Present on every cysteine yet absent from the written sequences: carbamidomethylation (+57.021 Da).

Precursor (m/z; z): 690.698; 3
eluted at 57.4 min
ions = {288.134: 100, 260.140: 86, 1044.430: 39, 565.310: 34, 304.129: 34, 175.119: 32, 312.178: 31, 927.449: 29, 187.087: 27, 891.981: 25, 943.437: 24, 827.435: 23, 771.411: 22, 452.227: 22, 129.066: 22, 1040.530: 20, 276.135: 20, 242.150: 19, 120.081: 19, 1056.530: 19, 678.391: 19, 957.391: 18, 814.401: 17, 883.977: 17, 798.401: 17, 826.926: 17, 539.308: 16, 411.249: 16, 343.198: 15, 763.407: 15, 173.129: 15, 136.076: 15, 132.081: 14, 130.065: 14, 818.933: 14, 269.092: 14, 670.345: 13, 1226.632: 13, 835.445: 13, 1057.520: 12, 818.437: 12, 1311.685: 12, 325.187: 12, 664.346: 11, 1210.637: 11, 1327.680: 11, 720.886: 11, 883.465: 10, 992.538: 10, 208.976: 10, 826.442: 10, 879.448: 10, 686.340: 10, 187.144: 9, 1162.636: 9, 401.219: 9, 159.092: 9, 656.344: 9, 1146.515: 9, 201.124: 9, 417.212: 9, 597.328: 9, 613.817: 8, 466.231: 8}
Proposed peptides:
#1 TWLQTLTGLLEQM[Oxidation]QVHR: 0.99
Mods: oxidation on M13
Matched intensity: 51%
Organism: Homo sapiens
Observed mass: 2069.072 Da
Fragment assignments:
175.119,y1
312.178,y2
411.249,y3
539.308,y4
686.340,y5
814.401,y6
943.437,y7
1056.530,y8
1226.632,y10
613.817,y10^2+
1327.680,y11
664.346,y11^2+
720.886,y12^2+
771.411,y13^2+
835.445,y14^2+
891.981,y15^2+
288.134,b2
401.219,b3
879.448,y7-CH4SO
1162.636,y10-CH4SO
826.926,y14-NH3^2+
826.442,b7-H2O
827.435,b7-NH3
883.465,b8-H2O
260.140,a2
242.150,int. LQ
325.187,int. LQT-H2O
343.198,int. LQT
159.092,imm. W

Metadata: Origin (species): Homo sapiens. Fragmentation = HCD.